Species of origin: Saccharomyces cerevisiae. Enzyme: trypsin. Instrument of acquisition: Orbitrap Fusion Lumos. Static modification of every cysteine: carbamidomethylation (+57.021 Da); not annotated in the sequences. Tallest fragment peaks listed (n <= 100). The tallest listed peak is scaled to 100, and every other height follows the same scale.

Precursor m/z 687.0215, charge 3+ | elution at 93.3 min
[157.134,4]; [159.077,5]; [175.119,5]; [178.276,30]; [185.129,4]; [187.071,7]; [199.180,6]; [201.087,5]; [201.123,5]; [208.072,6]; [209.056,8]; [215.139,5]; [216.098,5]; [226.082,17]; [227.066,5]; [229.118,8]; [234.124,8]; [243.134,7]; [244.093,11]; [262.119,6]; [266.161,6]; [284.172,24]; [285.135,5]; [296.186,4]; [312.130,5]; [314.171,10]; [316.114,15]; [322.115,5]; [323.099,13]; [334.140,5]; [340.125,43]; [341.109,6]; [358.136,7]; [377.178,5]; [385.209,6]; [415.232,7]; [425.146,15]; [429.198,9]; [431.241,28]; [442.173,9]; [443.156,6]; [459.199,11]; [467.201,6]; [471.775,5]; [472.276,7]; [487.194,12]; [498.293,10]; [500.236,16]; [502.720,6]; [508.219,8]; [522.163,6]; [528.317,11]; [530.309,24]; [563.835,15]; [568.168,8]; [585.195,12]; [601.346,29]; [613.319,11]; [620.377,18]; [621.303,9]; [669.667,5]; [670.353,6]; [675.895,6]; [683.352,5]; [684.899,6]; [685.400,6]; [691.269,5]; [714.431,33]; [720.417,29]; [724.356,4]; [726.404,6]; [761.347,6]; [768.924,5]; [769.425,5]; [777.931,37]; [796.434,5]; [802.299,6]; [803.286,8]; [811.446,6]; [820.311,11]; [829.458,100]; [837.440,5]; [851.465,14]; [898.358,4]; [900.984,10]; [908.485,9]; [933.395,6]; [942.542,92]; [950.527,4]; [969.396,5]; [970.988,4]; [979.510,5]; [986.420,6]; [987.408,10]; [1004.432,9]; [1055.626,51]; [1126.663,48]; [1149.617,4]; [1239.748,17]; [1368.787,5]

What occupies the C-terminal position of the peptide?
Lysine [K].

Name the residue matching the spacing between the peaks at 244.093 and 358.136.
Observed 114.043, residue mass 114.043, matched to asparagine (N).

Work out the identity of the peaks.
int(LA-CO) at 157.134 | int(DA-CO) at 159.077 | int(LA) at 185.129 | int(DA) at 187.071 | int(AE) at 201.087 | int(ID-CO) at 201.123 | int(EL-CO) at 215.139 | a2+ at 216.098 | b2-H2O+ at 226.082 | b2-NH3+ at 227.066 | int(ID) at 229.118 | int(NF-CO) at 234.124 | int(EL) at 243.134 | b2+ at 244.093 | int(NF) at 262.119 | y2-H2O+ at 266.161 | y2+ at 284.172 | int(FH) at 285.135 | int(AEL) at 314.171 | int(DAE) at 316.114 | int(FDA) at 334.140 | b3-H2O+ at 340.125 | b3-NH3+ at 341.109 | b3+ at 358.136 | int(AELA) at 385.209 | y7++ at 415.232 | int(DAEL) at 429.198 | y3+ at 431.241 | y8++ at 471.775 | b4-H2O+ at 487.194 | y9++ at 528.317 | y4+ at 530.309 | y10++ at 563.835 | y5+ at 601.346 | y11++ at 620.377 | y12-H2O++ at 675.895 | y12++ at 684.899 | y12++ iso1 at 685.400 | b6+ at 691.269 | y6+ at 714.431 | y13++ at 720.417 | y14-H2O++ at 768.924 | y14-NH3++ at 769.425 | y14++ at 777.931 | b7-H2O+ at 802.299 | b7-NH3+ at 803.286 | y7-H2O+ at 811.446 | b7+ at 820.311 | y7+ at 829.458 | y15++ at 851.465 | y16++ at 908.485 | b8+ at 933.395 | y8+ at 942.542 | b9-H2O+ at 986.420 | b9-NH3+ at 987.408 | b9+ at 1004.432 | y9+ at 1055.626 | y10+ at 1126.663 | y11+ at 1239.748 | y12+ at 1368.787

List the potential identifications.
ENNFDAELALIDLAVFHK (confidence 99%)

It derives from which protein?
Prolyl 3,4-dihydroxylase TPA1 (TPA1, P40032), residues 462 to 479.

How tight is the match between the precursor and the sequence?
The m/z should be 687.0213 in theory, so the error is +0.2 ppm.

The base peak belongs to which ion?
m/z 829.458, ion y7+, the last 7 residues (DLAVFHK), charge 1+.